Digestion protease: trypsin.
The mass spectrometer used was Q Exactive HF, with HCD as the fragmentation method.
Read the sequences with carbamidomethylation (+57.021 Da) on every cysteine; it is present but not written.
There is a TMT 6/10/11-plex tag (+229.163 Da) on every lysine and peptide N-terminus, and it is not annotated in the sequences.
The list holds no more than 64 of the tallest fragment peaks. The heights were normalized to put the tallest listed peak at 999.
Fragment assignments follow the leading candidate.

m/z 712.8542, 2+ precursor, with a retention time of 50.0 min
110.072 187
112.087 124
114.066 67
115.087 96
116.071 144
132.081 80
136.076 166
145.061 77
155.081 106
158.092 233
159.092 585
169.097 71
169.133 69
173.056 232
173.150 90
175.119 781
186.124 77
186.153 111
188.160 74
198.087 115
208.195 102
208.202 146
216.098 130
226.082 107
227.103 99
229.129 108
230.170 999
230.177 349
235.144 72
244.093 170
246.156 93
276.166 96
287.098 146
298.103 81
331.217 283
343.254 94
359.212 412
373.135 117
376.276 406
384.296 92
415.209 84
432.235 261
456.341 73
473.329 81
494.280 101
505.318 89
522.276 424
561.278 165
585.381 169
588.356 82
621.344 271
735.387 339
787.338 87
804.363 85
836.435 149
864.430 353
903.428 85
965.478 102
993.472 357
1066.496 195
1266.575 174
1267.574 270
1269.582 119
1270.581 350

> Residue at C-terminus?
R = arginine.

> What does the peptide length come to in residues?
9 residues long.

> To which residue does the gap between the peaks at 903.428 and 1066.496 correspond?
Gap of 163.068 observed, consistent with residue mass 163.063 for tyrosine (Y).

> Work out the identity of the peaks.
* 175.119 = y1
* 246.156 = y2
* 432.235 = y3
* 561.278 = y4
* 804.363 = y6
* 903.428 = y7
* 1066.496 = y8
* 359.212 = b1
* 522.276 = b2
* 621.344 = b3
* 735.387 = b4
* 864.430 = b5
* 993.472 = b6
* 158.092 = y1-NH3
* 229.129 = y2-NH3
* 415.209 = y3-NH3
* 787.338 = y6-NH3
* 331.217 = a1
* 494.280 = a2
* 836.435 = a5
* 965.478 = a6
* 216.098 = int NE-CO
* 226.082 = int NE-H2O
* 244.093 = int NE
* 373.135 = int NEE
* 112.087 = imm(R-NH3)
* 136.076 = imm(Y)
* 159.092 = imm(W)
* 230.170 = tag ion

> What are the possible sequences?
EYVNEEWAR [99%]

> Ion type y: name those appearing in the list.
y1, y2, y3, y4, y6, y7 and y8.

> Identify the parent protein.
SH3 domain-containing protein 19 (SH3D19, Q5HYK7), residues 602 to 610.